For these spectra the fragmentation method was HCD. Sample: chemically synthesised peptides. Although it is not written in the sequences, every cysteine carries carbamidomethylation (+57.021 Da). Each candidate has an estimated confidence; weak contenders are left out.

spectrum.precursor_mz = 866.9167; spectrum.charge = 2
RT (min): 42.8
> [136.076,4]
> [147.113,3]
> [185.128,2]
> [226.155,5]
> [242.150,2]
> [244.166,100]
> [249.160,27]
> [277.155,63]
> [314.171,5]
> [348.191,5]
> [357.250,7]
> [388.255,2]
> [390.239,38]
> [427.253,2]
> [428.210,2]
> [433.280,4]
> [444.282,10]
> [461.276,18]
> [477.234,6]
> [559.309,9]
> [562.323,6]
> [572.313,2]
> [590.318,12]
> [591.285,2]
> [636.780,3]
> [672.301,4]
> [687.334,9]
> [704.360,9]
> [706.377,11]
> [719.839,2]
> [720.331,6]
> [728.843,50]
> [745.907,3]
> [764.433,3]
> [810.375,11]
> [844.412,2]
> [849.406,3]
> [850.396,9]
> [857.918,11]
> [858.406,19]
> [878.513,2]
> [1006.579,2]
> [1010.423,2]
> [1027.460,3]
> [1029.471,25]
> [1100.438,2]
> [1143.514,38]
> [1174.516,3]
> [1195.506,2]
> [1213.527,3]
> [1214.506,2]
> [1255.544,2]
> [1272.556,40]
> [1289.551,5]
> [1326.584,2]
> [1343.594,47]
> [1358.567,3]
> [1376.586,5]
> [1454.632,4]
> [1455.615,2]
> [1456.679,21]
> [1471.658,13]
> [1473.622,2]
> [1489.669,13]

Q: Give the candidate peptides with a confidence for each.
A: LYLAENYCFDSIPK
Chance of being right: 99%

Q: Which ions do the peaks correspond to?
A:
136.076: imm(Y)
147.113: y1
185.128: int. LA
226.155: y2-H2O
244.166: y2
249.160: a2
277.155: b2
314.171: int. LAE
348.191: int. YLA
357.250: y3
390.239: b3
427.253: y4-NH3
433.280: a4
444.282: y4
461.276: b4
477.234: int. YLAE
559.309: y5
562.323: a5
572.313: b5-H2O
590.318: b5
636.780: y10(2+)
672.301: y11(2+)
687.334: b6-NH3
704.360: b6
706.377: y6
719.839: y12-H2O(2+)
720.331: y12-NH3(2+)
728.843: y12(2+)
810.375: y13(2+)
849.406: b7-H2O
850.396: b7-NH3
857.918: prec-H2O(2+)
858.406: prec-NH3(2+)
1010.423: b8-NH3
1027.460: b8
1029.471: y8
1143.514: y9
1174.516: b9
1272.556: y10
1289.551: b10
1343.594: y11
1358.567: b11-H2O
1376.586: b11
1456.679: y12
1471.658: b12-H2O
1489.669: b12

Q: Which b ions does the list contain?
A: b2, b3, b4, b5, b6, b8, b9, b10, b11 and b12.

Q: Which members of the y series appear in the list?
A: y1, y2, y3, y4, y5, y6, y8, y9, y10, y11, y12 and y13.

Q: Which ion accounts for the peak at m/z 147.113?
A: The signal at m/z 147.113 is annotated y1: the last residue (K), charge 1+.

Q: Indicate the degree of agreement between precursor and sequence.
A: Calculated m/z: 866.9162; error: +0.6 ppm.